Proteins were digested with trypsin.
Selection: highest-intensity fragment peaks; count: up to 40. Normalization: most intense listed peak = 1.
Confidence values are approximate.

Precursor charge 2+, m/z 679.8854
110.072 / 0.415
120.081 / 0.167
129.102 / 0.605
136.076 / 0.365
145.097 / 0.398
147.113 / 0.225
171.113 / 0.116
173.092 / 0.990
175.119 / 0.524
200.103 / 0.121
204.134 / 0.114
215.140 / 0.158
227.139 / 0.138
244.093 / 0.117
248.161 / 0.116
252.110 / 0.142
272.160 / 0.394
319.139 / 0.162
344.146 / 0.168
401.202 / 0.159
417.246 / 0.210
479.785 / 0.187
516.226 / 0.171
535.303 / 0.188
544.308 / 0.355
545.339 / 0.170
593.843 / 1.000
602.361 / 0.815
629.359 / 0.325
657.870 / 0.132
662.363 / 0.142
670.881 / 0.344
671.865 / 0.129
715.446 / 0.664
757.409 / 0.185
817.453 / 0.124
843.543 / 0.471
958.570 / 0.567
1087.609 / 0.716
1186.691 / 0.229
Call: TAVEDKLGKLER
Confidence in the match: confident, 99%
PTMs: none; Calculated mass: 1357.7565 Da; Error: -0.2 ppm; Share of listed intensity explained: 72%; Backbone bonds with an ion: 10 of 11; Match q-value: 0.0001; Order not shown by the fragments: L10-E11
Peak annotations:
145.097  a2
171.113  AV internal
173.092  b2
175.119  y1
272.160  b3
344.146  VED internal
401.202  b4
417.246  y3
479.785  y8(2+)
516.226  b5
535.303  y9-H2O(2+)
544.308  y9(2+)
545.339  y4
593.843  y10(2+)
602.361  y5
629.359  y11(2+)
670.881  prec-H2O(2+)
715.446  y6
757.409  b7
843.543  y7
958.570  y8
1087.609  y9